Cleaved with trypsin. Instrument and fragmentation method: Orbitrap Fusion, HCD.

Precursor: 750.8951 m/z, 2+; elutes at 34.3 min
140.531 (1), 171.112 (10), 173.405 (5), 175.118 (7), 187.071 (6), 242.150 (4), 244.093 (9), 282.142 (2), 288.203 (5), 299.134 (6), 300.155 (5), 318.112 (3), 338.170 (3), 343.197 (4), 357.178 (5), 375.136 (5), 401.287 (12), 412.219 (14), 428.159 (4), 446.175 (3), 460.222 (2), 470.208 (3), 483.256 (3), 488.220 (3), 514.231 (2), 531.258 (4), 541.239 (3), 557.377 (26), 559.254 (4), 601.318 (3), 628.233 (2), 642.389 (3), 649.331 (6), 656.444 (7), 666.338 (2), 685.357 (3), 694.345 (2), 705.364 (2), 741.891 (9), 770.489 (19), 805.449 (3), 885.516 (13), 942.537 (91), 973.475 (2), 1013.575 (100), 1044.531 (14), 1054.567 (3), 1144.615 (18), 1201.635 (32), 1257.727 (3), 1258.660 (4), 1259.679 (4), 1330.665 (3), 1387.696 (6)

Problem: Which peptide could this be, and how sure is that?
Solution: LGEGMAGDNVGVLLR [99%]

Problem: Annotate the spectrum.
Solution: 171.11 [b2], 175.12 [y1], 187.07 [int(GE)], 244.09 [int(GEG)], 282.14 [b3-H2O], 288.20 [y2], 300.16 [b3], 318.11 [int(EGM)], 357.18 [b4], 401.29 [y3], 460.22 [a5], 470.21 [b5-H2O], 488.22 [b5], 531.26 [a6], 541.24 [b6-H2O], 557.38 [y5], 559.25 [b6], 601.32 [y12^2], 656.44 [y6], 741.89 [p-H2O^2], 770.49 [y7], 885.52 [y8], 942.54 [y9], 1013.58 [y10], 1144.62 [y11], 1201.64 [y12], 1387.70 [y14]

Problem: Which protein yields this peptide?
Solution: Elongation factor Tu (tuf, A0A0D8FWX0), residues 267 to 281.

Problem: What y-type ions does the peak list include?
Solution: y1, y2, y3, y5, y6, y7, y8, y9, y10, y11, y12 and y14.